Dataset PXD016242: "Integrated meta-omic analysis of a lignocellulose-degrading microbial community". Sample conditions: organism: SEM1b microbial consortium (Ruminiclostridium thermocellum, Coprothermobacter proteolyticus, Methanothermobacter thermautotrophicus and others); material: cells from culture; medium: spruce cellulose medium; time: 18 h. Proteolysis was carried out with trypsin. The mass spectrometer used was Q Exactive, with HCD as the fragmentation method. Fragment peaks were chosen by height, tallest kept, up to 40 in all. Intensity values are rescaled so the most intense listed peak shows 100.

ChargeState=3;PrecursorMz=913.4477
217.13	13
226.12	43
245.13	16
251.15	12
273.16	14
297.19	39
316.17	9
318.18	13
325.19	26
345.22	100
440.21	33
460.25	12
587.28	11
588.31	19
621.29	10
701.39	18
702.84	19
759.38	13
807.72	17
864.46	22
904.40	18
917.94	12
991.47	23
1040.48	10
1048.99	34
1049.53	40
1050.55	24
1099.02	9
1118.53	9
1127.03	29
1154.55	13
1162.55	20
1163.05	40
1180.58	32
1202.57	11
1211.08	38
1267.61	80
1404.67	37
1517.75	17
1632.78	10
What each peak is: y3 (345.22), y4 (460.25), y5 (588.31), y6 (701.39), y7 (864.46), y9 (1049.53), y10 (1180.58), y11 (1267.61), y12 (1404.67), y12 2+ (702.84), y13 (1517.75), y13 2+ (759.38), y14 (1632.78), y16 2+ (917.94), y17 2+ (991.47), y18 2+ (1048.99), y20 2+ (1127.03), y21 2+ (1162.55), y22 2+ (1211.08), y22 3+ (807.72), b3 (318.18), y18-NH3 2+ (1040.48), y22-NH3 2+ (1202.57), int. FP-CO (217.13), int. PAG (226.12), int. FP (245.13), int. LH (251.15), int. FPA (316.17), int. PAGV (325.19), int. PAGVD (440.21), int. PAGVDF (587.28), y21 2+ isotope (1163.05)
Sequence: GIFPAGVDFTTDLHSMGQYIQDGLR (prob. 99%)
Monoisotopic mass: 2737.3170 Da; Precursor mass error: +1.6 ppm; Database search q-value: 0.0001; Neutral mass: 2737.321 Da